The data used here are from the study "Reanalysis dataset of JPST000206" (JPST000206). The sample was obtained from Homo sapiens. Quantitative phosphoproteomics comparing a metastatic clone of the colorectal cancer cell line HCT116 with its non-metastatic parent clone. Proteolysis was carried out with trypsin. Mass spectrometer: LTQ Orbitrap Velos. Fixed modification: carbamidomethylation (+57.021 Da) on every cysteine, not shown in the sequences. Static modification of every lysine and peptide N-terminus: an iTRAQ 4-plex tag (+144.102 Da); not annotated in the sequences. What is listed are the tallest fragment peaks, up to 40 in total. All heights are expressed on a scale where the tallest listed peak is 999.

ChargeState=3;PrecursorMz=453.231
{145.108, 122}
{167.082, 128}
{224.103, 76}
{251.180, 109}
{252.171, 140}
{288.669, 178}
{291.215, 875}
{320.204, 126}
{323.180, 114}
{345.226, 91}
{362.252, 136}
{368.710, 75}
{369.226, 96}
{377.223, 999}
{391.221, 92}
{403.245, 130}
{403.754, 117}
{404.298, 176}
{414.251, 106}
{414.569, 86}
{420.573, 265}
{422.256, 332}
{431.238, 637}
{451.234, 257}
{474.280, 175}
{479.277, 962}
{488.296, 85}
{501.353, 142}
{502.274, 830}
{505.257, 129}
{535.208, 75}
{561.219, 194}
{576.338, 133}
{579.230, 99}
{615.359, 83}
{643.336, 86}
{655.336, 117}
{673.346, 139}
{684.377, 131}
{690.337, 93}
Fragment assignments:
145.108,cleaved tag
251.180,y3++
291.215,y1
345.226,b2
404.298,y2
420.573,p-H3PO4+++
501.353,y3
505.257,b3
690.337,b5
Candidate sequences:
* SICANS[Phospho]PIK	very high, 99%
Formula: C49[13C]6H97N14[15N]2O19PS
Calculated monoisotopic mass: 1356.6716 Da
Cleavages seen: 6 of 8
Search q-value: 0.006
From protein: ERI1 exoribonuclease 2 (ERI2, A8K979)
Protein positions: 297-305
Observed mass: 1356.671 Da